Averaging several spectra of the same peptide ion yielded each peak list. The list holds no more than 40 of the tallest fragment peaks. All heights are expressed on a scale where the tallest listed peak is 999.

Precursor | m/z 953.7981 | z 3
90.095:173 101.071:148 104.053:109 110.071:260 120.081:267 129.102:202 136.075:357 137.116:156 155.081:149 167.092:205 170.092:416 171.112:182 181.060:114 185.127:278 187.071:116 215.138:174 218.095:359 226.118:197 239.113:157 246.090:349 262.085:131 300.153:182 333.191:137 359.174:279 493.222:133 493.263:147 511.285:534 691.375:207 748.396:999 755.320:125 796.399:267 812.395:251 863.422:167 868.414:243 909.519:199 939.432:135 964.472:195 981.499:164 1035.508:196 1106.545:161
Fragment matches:
* 218.10 = a2
* 246.09 = b2
* 359.17 = b3
* 167.09 = y2++
* 101.07 = imm. Q
* 333.19 = y2
* 104.05 = imm. M
Peptide: NMITGAAQM[Carbamidomethyl]DGAILVVAATDGPM[Oxidation]PQTR[Carbamidomethyl] - 40%; NMITGAAQMDGAILVVAATD[Carbamidomethyl]GPM[Oxidation]PQTR[Carbamidomethyl] - 10%; NMITGAAQMD[Carbamidomethyl]GAILVVAATDGPM[Oxidation]PQTR[Carbamidomethyl] - 5%
Same sequence; the site is what is uncertain.

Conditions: Taxon: Escherichia coli. Fragmentation by HCD.